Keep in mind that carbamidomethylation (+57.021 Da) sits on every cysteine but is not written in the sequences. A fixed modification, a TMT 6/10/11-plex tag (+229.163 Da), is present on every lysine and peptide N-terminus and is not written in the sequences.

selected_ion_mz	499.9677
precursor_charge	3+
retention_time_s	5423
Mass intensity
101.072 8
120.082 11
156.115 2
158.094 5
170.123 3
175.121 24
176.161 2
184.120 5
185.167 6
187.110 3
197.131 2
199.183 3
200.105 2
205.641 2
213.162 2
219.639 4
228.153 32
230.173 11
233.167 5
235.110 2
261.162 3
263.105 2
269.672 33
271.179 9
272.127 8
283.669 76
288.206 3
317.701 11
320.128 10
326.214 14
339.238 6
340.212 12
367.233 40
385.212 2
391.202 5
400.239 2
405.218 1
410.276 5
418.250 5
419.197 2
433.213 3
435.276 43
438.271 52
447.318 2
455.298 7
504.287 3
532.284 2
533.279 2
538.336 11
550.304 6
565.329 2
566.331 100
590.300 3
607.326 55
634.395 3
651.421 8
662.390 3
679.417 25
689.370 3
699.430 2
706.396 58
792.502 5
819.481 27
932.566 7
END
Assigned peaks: 101.072 (imm(Q)) | 120.082 (imm(F)) | 158.094 (y1-17) | 175.121 (y1) | 184.120 (b1^2) | 185.167 (internal LV-28) | 200.105 (internal AQ) | 213.162 (internal LV) | 219.639 (b2^2) | 230.173 (cleaved tag) | 233.167 (internal FL-28) | 235.110 (internal DF-28) | 261.162 (internal FL) | 263.105 (internal DF) | 271.179 (y2-17) | 272.127 (internal VGD) | 283.669 (b3^2) | 288.206 (y2) | 320.128 (internal GDF) | 339.238 (a1) | 340.212 (b4^2) | 367.233 (b1) | 385.212 (internal LVGD) | 410.276 (a2) | 418.250 (y3-17) | 419.197 (internal VGDF) | 433.213 (internal GDFL) | 435.276 (y3) | 438.271 (b2) | 533.279 (y4-17) | 538.336 (a3) | 550.304 (y4) | 566.331 (b3) | 590.300 (y5-17) | 607.326 (y5) | 651.421 (a4) | 662.390 (b10^2) | 679.417 (b4) | 689.370 (y6-17) | 706.396 (y6) | 792.502 (b5) | 819.481 (y7) | 932.566 (y8)
Peptide: HAQILVGDFLR (0.99)
Formula: C66[13C]4H113N18[15N]O17
Theoretical neutral mass: 1496.8666 Da
Bond coverage: 10 of 10
Protein match: Precorrin-4 C11-methyltransferase (Dhaf_1298, B8G236)
Protein positions: 228-238
Organism: Desulfitobacterium hafniense
Neutral mass: 1496.881 Da
Order not shown by the fragments: none

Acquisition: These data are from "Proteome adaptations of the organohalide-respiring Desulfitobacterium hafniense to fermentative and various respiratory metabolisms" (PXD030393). Source species: Desulfitobacterium hafniense DCB-2. Experimental condition: strain: DCB-2; material: cells; extract: OFF-Gel peptide fraction; fraction: 09. Proteins were proteolysed with trypsin. MS/MS on Orbitrap Fusion Lumos, fragmentation by HCD.